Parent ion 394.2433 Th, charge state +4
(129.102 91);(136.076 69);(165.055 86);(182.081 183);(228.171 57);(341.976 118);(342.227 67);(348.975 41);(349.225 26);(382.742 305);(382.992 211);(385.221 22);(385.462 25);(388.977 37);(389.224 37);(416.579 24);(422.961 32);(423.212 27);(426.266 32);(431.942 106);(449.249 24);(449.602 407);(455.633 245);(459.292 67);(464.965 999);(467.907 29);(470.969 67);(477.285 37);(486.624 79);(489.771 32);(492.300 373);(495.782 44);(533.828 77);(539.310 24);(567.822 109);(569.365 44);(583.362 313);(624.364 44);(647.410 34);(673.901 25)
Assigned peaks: 182.08: y1; 539.31: y9^2; 567.82: y10^2; 624.36: y11^2; 416.58: y11^3; 673.90: y12^2; 449.60: y12^3; 492.30: y13^3; 228.17: b2; 647.41: b12^2; 431.94: b12^3; 464.97: b13^3; 136.08: imm(Y)
Proposed sequence: VKVLGNKKAARQVY
Conf.: 99%
Competing matches: nothing close
Modifications: none | Chemical formula: C71H124N22O18 | Calculated mass: 1572.9464 Da | Cleavages seen: 7 of 13 | Observed mass: 1572.944 Da

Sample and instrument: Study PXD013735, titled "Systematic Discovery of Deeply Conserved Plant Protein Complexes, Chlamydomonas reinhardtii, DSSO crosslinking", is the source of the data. Sample source (organism): Chlamydomonas reinhardtii. Sample conditions: run type: fraction series; strain: UTEX 90; material: whole-cell native extract; treatment: DSSO crosslinking (0.5 mM, 1 hour); extract: size exclusion chromatography fraction of native extract; fraction: SEC fraction 14. Digest: chymotrypsin. Mass spectrometer Orbitrap Fusion Lumos, fragmentation CID.